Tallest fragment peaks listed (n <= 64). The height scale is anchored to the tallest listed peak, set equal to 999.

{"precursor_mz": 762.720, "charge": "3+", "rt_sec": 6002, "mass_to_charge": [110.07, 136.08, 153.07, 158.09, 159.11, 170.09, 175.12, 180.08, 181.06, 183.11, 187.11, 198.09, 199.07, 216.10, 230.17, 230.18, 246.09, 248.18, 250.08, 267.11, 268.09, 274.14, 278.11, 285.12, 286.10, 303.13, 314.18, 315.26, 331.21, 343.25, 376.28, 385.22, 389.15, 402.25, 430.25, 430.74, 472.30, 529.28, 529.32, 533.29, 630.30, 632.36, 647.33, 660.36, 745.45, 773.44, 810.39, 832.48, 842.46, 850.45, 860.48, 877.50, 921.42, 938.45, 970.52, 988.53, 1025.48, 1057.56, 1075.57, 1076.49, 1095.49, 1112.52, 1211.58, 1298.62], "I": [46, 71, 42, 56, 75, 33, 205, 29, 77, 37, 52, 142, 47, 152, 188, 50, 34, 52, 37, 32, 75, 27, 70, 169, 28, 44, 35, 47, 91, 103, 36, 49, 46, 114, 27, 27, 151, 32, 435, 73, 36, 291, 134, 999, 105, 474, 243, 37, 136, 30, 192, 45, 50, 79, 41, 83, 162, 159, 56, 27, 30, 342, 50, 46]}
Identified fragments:
  136.08 Imm-Y
  158.09 y1-NH3
  159.11 internal SV-CO
  175.12 y1
  187.11 internal SV
  198.09 internal SQ-H2O
  216.10 internal SQ
  230.17 tag ion
  246.09 internal NM
  274.14 internal SVS
  278.11 internal YN
  285.12 internal SQS-H2O
  303.13 internal SQS
  314.18 y3-NH3
  315.26 a1
  331.21 y3
  343.25 b1
  385.22 y4-NH3
  402.25 y4
  472.30 b2
  529.32 b3
  533.29 y5
  630.30 y6-NH3
  632.36 a4
  647.33 y6
  660.36 b4
  745.45 a5
  773.44 b5
  810.39 y7
  832.48 a6
  842.46 b6-H2O
  860.48 b6
  921.42 y8-NH3
  938.45 y8
  970.52 b7-H2O
  988.53 b7
  1025.48 y9
  1057.56 b8-H2O
  1075.57 b8
  1095.49 y10-NH3
  1112.52 y10
  1211.58 y11
  1298.62 y12
Matches:
1) (+229.16)-LEGMLSQSVSSQYNMAGVR 99%
Modifications: a TMT 6/10/11-plex tag on the N-terminus
Theoretical neutral mass: 2285.1347 Da
Explained intensity: 88%
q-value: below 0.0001
Source protein: Methylosome subunit pICln (CLNS1A, P54105)
Organism: Homo sapiens
Observed mass: 2285.138 Da
Order taken from the database: G17-V18

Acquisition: Sample origin: Homo sapiens. Sample details: run type: fraction series; material: cells; fraction: 6. The digestion used trypsin. Acquired on Q Exactive HF with HCD.